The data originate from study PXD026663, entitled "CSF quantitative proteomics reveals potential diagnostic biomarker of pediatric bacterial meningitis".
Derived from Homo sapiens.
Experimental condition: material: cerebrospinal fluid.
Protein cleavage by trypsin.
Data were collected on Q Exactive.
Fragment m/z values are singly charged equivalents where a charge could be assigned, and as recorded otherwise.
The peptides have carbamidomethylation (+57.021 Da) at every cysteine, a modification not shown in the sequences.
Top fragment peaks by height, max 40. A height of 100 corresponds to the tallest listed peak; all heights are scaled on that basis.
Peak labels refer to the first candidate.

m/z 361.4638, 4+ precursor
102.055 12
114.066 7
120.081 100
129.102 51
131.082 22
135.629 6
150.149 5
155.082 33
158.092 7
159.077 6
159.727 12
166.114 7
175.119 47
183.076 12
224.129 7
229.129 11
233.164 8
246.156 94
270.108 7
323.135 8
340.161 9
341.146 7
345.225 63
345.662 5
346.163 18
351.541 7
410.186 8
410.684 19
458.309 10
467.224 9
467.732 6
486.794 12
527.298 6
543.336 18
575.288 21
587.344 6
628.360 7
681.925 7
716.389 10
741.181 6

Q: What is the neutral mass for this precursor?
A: 1441.826 Da, calculated as (m/z − 1.00728) × 4.

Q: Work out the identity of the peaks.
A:
y1 +R	175.119
y2 +A	246.156
y3 +V	345.225
y4 +L	458.309
y5 +E	587.344
y6 +E	716.389
y8++ +KK	486.794
y9++ +I	543.336
y1-NH3	158.092
y2-NH3	229.129
b2-NH3	183.076
b3-NH3	270.108
b4-H2O	340.161
b4-NH3	341.146
int. AS-CO	131.082
int. AS	159.077
imm E	102.055

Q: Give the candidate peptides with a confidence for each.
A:
- QASAIKKEELVAR, 99%

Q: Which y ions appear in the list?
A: y1, y2, y3, y4, y5, y6, y8 and y9.

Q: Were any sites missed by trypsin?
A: Yes, 2: after K6 and K7.

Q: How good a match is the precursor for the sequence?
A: Using the theoretical m/z of 361.4636, one obtains an error of +0.6 ppm.